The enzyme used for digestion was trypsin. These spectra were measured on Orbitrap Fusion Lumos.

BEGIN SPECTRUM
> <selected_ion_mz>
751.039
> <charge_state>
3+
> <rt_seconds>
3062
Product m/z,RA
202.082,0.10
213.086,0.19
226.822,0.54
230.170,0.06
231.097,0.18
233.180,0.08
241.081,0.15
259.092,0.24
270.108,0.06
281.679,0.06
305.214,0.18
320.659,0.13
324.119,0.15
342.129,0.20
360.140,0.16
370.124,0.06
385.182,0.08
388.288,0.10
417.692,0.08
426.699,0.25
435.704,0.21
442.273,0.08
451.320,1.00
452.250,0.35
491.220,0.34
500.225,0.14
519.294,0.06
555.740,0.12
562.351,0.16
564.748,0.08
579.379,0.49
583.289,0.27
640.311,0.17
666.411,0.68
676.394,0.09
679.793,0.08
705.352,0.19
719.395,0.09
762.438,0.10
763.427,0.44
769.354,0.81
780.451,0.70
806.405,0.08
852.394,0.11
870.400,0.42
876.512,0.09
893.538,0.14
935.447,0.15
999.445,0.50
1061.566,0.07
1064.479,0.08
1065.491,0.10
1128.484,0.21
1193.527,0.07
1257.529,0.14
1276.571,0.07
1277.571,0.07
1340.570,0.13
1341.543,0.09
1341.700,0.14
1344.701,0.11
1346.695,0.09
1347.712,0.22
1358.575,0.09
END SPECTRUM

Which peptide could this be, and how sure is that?
1. (tmtpro)-M(ox)MGETEEETLNSQK(tmtpro) (highly likely)

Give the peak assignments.
202.082 int NS, 213.086 int ET-H2O, 231.097 int ET, 241.081 int EE-H2O, 259.092 int EE, 281.679 y2-NH3(2+), 305.214 cleaved tag, 342.129 int ETE-H2O, 360.140 int ETE, 451.320 y1, 452.250 b1, 519.294 b2-CH4SO, 562.351 y2-NH3, 579.379 y2, 583.289 b2, 640.311 b3, 666.411 y3, 705.352 b4-CH4SO, 762.438 y4-H2O, 763.427 y4-NH3, 769.354 b4, 780.451 y4, 806.405 y11(2+), 852.394 b5-H2O, 870.400 b5, 876.512 y5-NH3, 893.538 y5, 935.447 b6-CH4SO, 999.445 b6, 1128.484 b7, 1193.527 b8-CH4SO, 1257.529 b8, 1340.570 b9-H2O, 1358.575 b9

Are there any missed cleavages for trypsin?
None.